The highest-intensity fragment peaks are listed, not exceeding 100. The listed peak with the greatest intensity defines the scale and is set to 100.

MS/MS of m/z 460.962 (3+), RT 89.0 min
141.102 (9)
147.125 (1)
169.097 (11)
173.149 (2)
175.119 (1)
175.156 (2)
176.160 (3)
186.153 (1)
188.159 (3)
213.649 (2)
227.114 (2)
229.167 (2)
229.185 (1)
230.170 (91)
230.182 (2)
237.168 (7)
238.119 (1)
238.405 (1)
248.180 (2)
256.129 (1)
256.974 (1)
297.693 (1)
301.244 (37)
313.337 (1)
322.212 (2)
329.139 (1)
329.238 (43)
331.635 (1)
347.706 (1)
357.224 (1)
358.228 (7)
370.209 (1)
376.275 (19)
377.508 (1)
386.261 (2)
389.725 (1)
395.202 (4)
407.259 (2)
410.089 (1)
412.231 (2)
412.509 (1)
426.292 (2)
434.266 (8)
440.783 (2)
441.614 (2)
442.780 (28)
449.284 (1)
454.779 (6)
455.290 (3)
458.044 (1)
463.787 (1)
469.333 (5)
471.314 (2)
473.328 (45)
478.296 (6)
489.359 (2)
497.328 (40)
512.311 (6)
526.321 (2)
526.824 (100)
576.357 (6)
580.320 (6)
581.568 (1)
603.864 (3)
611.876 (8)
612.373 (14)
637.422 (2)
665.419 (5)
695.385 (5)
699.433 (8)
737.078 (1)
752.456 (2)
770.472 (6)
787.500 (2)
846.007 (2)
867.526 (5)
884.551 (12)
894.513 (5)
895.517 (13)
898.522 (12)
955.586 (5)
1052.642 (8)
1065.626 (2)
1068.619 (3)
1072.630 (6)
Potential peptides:
- [+229.1629]-VPAPASRPK[+229.1629], 99%
Molecular formula: C57[13C]8H111N15[15N]2O15
Matched intensity: 77%
Bond coverage: 8 of 8
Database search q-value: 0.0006
Organism: Homo sapiens
Neutral mass: 1379.864 Da
Ions assigned: 376.275 y1; 473.328 y2; 237.168 y2++; 787.500 y5; 884.551 y6; 442.780 y6++; 955.586 y7; 478.296 y7++; 1052.642 y8; 526.824 y8++; 329.238 b1; 426.292 b2; 497.328 b3; 665.419 b5; 752.456 b6; 454.779 b7++; 699.433 y4-NH3; 770.472 y5-NH3; 867.526 y6-NH3; 434.266 y6-NH3++; 301.244 a1; 469.333 a3; 637.422 a5; 455.290 precursor-NH3+++; 141.102 int(PA-CO); 169.097 int(PA); 238.119 int(PAS-H2O); 256.129 int(PAS); 412.231 int(PASR); 580.320 int(PAPASR); 230.170 cleaved tag

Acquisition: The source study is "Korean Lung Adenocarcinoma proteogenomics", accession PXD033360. The sample was prepared from Homo sapiens. The digest was prepared with trypsin. The instrument in this experiment was Q Exactive; ions were fragmented by HCD.